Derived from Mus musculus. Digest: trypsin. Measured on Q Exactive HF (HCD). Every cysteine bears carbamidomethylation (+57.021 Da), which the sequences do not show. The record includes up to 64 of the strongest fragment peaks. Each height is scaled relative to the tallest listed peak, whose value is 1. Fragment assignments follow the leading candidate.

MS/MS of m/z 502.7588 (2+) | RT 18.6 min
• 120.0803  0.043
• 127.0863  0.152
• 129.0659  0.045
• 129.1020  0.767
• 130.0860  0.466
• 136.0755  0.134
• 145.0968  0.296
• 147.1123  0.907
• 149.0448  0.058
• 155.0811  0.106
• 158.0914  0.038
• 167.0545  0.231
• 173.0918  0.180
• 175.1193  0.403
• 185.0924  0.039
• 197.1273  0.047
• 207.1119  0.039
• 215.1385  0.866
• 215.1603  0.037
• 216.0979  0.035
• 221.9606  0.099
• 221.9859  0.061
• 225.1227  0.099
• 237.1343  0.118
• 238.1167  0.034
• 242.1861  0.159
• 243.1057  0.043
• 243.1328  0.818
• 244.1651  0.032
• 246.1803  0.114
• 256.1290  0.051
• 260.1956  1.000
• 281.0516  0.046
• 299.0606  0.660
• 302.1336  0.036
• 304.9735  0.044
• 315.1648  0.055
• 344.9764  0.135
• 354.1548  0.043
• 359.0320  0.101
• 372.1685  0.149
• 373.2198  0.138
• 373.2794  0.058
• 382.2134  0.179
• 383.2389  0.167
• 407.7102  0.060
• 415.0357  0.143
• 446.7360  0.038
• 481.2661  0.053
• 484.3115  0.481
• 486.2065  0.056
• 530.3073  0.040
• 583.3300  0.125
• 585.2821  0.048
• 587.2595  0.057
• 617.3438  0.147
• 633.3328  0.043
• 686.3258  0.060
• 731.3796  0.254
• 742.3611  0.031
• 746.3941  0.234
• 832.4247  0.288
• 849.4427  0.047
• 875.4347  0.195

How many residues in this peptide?
Length: 9 residues.

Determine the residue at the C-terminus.
The residue is lysine (K).

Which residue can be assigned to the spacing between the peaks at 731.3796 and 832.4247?
The interval measures 101.0451 and matches threonine (T), residue mass 101.0477.

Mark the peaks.
147.1123 -> y1 +K, 246.1803 -> y2 +V, 383.2389 -> y3 +H, 530.3073 -> y4 +F, 617.3438 -> y5 +S, 731.3796 -> y6 +N, 832.4247 -> y7 +T, 173.0918 -> b2 +AT, 129.1020 -> y1-H2O, 130.0860 -> y1-NH3, 407.7102 -> y7-H2O++, 155.0811 -> b2-H2O, 256.1290 -> b3-H2O, 145.0968 -> a2, 354.1548 -> internal SFH-H2O, 372.1685 -> internal SFH, 486.2065 -> internal NSFH, 120.0803 -> F immonium

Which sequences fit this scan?
1) ATTNSFHVK, probability 99%

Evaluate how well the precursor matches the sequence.
Computed m/z 502.7616, giving -5.6 ppm error.

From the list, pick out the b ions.
b2.

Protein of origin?
Host cell factor 2 (Hcfc2, Q9D968), residues 368 to 376.